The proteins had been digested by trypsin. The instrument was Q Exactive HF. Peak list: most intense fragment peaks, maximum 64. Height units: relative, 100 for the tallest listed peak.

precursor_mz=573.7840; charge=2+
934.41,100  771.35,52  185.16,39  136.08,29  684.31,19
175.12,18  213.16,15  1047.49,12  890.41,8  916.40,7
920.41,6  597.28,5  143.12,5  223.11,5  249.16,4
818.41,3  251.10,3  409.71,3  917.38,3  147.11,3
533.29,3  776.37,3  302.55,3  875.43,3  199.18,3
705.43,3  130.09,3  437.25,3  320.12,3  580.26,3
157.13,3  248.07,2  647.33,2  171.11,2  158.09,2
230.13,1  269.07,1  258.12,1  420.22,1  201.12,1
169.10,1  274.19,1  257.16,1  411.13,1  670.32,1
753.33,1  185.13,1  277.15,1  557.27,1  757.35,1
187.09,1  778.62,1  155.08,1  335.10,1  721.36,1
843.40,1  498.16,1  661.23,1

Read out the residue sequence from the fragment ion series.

The neutral mass calculated from the precursor m/z 573.7840 and charge 2+ is 1145.553 Da.

y series from the C-terminal end, starting value H2O + H+ (19.018):
y1 175.12: +156.10 = R
y2 274.19: +99.07 = V
y3 437.25: +163.06 = Y
y4 597.28: +160.03 = C(+57.02)
y5 684.31: +87.03 = S
y6 771.35: +87.04 = S
y7 934.41: +163.06 = Y
y8 1047.49: +113.08 = L/I
Subtract the last y ion from the whole peptide (MH+): 99.07 = V

The peptide matched here is VLYSSC(cam)YVR; its mass is calculated as 1145.554 Da. Caveat: nothing in these steps tells L from I.

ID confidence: confident
Peak annotations: 934.41 y7, 771.35 y6, 185.16 a2, 136.08 Y immonium, 684.31 y5, 175.12 y1, 213.16 b2, 1047.49 y8, 916.40 y7-H2O, 597.28 y4, 223.11 internal YS-CO, 249.16 internal LY-CO, 251.10 internal YS, 917.38 y7-NH3, 437.25 y3, 580.26 y4-NH3, 248.07 internal SC(cam), 158.09 y1-NH3, 420.22 y3-NH3, 274.19 y2, 257.16 y2-NH3, 411.13 internal SC(cam)Y, 753.33 y6-H2O, 277.15 internal LY, 335.10 internal SSC(cam), 498.16 internal YSSC(cam)